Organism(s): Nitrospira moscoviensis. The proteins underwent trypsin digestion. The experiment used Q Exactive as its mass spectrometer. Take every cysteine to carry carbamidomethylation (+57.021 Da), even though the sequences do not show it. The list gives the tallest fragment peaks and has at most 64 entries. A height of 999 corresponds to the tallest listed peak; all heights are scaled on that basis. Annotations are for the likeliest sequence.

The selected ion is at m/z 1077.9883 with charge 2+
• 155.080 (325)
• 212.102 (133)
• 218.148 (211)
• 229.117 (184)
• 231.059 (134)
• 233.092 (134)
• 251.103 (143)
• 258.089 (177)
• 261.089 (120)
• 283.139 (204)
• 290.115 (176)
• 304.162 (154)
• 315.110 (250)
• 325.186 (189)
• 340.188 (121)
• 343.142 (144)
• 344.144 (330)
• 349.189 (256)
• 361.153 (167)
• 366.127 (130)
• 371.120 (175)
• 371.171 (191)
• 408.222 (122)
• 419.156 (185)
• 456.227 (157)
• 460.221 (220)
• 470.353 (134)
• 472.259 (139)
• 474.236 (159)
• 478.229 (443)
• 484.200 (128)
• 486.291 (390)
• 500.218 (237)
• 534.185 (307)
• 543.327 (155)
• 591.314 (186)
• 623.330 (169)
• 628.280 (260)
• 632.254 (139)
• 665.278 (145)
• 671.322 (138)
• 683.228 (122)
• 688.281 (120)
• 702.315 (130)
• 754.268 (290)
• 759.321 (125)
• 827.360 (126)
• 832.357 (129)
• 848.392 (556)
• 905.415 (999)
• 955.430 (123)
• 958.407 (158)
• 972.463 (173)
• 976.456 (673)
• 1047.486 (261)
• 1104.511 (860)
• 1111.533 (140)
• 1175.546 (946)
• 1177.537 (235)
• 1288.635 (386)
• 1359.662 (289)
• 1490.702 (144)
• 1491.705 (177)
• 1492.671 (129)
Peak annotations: internal GP at 155.080; y2 at 218.148; b2 at 229.117; internal DD at 231.059; internal EM-CO at 233.092; internal YS at 251.103; internal PC at 258.089; internal EM at 261.089; internal SAM at 290.115; internal GPC at 315.110; b3 at 344.144; y3 at 349.189; internal SAMA at 361.153; internal DYS at 366.127; internal PCI at 371.171; y4-H2O at 460.221; y4 at 478.229; y5 at 591.314; b6 at 665.278; y14-H2O++ at 671.322; y7 at 848.392; y8 at 905.415; y19-NH3++ at 955.430; y9 at 976.456; y10 at 1047.486; y11 at 1104.511; y12 at 1175.546; y13 at 1288.635; y14 at 1359.662; y15 at 1490.702; y15 13C at 1491.705
Candidate: IDDYSAMAIAGAAGPCIEMAK
Match confidence: 99%
Calculated monoisotopic mass: 2153.9795 Da
Error: -8.1 ppm
Matched intensity: 63%
Protein's organism: Nitrospira moscoviensis